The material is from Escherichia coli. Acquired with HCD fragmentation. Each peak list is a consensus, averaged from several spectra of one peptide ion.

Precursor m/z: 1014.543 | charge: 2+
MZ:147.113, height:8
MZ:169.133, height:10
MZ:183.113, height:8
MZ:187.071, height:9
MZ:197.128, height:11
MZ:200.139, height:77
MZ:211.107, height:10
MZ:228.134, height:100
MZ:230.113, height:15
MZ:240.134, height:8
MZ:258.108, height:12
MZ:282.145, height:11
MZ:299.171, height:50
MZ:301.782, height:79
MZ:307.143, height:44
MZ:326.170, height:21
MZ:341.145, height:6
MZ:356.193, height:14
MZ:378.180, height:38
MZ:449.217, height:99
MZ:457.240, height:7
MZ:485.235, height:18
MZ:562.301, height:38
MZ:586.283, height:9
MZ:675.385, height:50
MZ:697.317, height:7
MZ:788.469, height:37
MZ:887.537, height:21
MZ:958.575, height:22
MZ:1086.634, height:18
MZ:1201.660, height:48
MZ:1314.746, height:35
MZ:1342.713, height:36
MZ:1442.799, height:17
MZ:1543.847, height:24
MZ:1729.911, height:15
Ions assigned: y1 = 147.113, y2 = 307.143, y3 = 378.180, y4 = 449.217, y5 = 562.301, y6 = 675.385, y7 = 788.469, y8 = 887.537, y9 = 958.575, y10 = 1086.634, y11 = 1201.660, y12 = 1314.746, y13 = 1442.799, y14 = 1543.847, y16 = 1729.911, b2 = 228.134, b3 = 299.171, b4 = 356.193, b5 = 485.235, b6 = 586.283, b2-NH3 = 211.107, b3-NH3 = 282.145, b7-NH3 = 697.317, a2 = 200.139, a5 = 457.240, internal GE = 187.071, internal TQ = 230.113, internal AGE = 258.108
Rank 1: NLAGETQLDQAVILIAAC[Carbamidomethyl]K 99%
PTMs: carbamidomethylation on C18 | Elemental formula: C87H150N24O29S | Explained intensity: 83% | Bond coverage: 17 of 18 | Taxon: Escherichia coli | Residues whose order the peaks leave open: N1-L2